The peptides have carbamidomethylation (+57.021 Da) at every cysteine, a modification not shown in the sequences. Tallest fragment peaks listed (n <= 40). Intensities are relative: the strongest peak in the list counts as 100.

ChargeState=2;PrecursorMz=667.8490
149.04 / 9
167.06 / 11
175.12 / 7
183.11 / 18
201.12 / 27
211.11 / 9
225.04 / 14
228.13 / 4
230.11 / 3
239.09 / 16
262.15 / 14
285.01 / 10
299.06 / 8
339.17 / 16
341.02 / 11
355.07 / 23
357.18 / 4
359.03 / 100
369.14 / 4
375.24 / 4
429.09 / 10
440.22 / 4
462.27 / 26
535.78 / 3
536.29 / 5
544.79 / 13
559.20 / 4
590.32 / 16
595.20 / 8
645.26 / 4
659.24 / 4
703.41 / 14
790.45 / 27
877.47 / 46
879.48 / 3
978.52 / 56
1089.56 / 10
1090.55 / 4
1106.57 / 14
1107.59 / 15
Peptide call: EVQTSSLQSISR (99%)
Molecular formula: C54H95N17O22; Monoisotopic mass: 1333.6838 Da; Explained intensity: 53%; Cleavages seen: 10 of 11; Taxon: Bdellovibrio bacteriovorus; Precursor neutral mass: 1333.683 Da; Order taken from the database: E1-V2
Identified fragments: 175.12 y_1; 201.12 a_2; 211.11 b_2-H2O; 228.13 internal VQ; 230.11 internal QT; 262.15 y_2; 339.17 b_3-H2O; 357.18 b_3; 375.24 y_3; 440.22 b_4-H2O; 462.27 y_4; 544.79 y_10-H2O^2; 590.32 y_5; 703.41 y_6; 790.45 y_7; 877.47 y_8; 978.52 y_9; 1089.56 y_10-NH3; 1106.57 y_10

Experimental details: The digesting enzyme was trypsin. Acquired with HCD fragmentation.